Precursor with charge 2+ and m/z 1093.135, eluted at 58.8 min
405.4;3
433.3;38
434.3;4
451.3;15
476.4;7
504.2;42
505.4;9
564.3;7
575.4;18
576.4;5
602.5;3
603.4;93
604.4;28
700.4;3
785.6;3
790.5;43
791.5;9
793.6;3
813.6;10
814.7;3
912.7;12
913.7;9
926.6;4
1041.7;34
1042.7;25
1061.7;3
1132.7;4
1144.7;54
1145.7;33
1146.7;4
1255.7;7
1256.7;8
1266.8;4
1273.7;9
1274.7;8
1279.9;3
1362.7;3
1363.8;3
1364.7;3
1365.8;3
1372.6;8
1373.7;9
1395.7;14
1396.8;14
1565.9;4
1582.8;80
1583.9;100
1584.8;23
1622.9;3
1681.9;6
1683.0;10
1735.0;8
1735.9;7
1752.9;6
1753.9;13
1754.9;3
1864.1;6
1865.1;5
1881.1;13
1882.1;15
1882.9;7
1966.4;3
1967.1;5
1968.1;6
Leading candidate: [iTRAQ8plex]-QAVPIVEPQEPEIK[iTRAQ8plex]
ID confidence: near certain
Modifications: an iTRAQ 8-plex tag on the N-terminus and an iTRAQ 8-plex tag on K14; Molecular formula: C85[13C]14H165N23[15N]2O29; Theoretical neutral mass: 2184.2615 Da; Bonds covered: 11 of 13; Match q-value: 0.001; Measured neutral mass: 2184.255 Da; Order not shown by the fragments: P8-Q9, P11-E12
Explained peaks:
b3 603.4
y11 1582.8
y7 1144.7
y4 790.5
b2 504.2
b1 433.3
b7 1041.7
y7 13C 1145.7
b3 13C 604.4
b7 13C 1042.7
a3 575.4
y1 451.3
b10 1395.7
b10 13C 1396.8
b6 912.7
b5 813.6
b2 13C 505.4
y4 13C 791.5
b6 13C 913.7
y8 1273.7
y8-NH3 1256.7
y8 13C 1274.7
y9 1372.6
a2 476.4
y8-H2O 1255.7
y2 564.3
y13 1752.9
y12 1681.9
y11-NH3 1565.9
b9 1266.8
a1 405.4
a5 785.6
b5 13C 814.7
b4 700.4

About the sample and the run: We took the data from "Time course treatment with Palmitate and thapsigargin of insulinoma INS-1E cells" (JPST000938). The sample was sourced from Rattus rattus. Conditions of this sample: material: INS-1E insulinoma cells; strain: INS-1E. Proteolytic enzyme: trypsin. Spectra were acquired by CID fragmentation; the instrument was LTQ Orbitrap Velos. The fragment scans are low resolution (about ±0.5 m/z).